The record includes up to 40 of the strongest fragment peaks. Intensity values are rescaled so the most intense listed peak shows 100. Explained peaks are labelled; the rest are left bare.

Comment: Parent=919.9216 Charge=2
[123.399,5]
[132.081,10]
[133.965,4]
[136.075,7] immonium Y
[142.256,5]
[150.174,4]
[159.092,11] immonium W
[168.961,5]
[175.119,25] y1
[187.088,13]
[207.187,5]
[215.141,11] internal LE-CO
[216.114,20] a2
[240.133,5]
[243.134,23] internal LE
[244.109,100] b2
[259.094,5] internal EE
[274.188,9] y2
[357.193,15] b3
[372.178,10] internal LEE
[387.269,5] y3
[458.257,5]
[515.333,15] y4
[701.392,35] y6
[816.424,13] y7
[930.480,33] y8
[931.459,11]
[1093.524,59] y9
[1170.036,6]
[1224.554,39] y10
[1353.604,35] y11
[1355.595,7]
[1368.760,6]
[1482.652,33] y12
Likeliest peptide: GWLEEMYNDGEQLVR
How sure: 0.99
Chemical formula: C80H119N21O27S | Mass error: -1.0 ppm | Matched intensity: 85% | Backbone bonds with an ion: 12 of 14 | Neutral mass: 1837.829 Da | Order not shown by the fragments: G1-W2, G10-E11

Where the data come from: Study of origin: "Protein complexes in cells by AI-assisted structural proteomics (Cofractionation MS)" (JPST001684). The analysed material came from Bacillus subtilis subsp. subtilis str. 168. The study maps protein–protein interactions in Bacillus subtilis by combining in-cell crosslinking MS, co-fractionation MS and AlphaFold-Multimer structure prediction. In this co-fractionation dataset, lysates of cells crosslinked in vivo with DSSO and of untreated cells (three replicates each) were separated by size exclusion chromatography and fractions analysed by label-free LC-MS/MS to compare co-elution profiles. Cleavage enzyme: trypsin. Mass spectrometer: Q Exactive.